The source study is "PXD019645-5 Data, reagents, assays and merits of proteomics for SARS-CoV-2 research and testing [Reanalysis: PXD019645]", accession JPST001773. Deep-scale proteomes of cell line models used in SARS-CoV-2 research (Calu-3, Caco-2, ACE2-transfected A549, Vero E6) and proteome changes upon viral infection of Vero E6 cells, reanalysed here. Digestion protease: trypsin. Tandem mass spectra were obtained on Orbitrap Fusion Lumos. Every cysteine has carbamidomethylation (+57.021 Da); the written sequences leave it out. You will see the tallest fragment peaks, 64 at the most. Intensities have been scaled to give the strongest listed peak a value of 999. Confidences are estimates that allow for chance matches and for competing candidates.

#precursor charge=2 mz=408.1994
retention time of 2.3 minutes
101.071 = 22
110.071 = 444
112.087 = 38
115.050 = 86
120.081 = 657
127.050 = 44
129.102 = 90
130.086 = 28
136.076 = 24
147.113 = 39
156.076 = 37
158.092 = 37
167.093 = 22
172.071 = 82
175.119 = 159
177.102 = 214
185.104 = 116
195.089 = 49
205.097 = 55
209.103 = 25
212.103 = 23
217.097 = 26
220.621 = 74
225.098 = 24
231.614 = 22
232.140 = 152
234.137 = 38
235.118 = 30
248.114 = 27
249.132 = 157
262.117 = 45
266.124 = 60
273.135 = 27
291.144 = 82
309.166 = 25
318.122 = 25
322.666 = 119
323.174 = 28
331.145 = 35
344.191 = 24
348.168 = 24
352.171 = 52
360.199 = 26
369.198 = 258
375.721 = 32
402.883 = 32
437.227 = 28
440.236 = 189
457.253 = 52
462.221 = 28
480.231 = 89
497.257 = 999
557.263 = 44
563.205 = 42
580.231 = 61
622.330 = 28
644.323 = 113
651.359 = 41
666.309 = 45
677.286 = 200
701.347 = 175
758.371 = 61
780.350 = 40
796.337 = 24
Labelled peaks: y_1 +R (175.119) | y_2 +G (232.140) | y_3 +H (369.198) | y_4 +A (440.236) | y_4^2+ (220.621) | y_5 +G (497.257) | y_5^2+ (249.132) | y_6 +F (644.323) | y_6^2+ (322.666) | y_7 +G (701.347) | y_8 +G (758.371) | b_2 +GG (115.050) | b_3 +G (172.071) | y_1-NH3 (158.092) | y_3-NH3 (352.171) | y_5-NH3 (480.231) | HG-CO internal (167.093) | GF-CO internal (177.102) | HG internal (195.089) | GF internal (205.097) | AH internal (209.103) | GGF internal (262.117) | GAH internal (266.124) | imm(H) (110.071) | imm(R-NH3) (112.087) | imm(F) (120.081)
Best candidate: GGGFGAHGR
Confidence: secure
PTMs: none
Backbone bonds with an ion: 8 of 8
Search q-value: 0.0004
Stretches of unproven order: none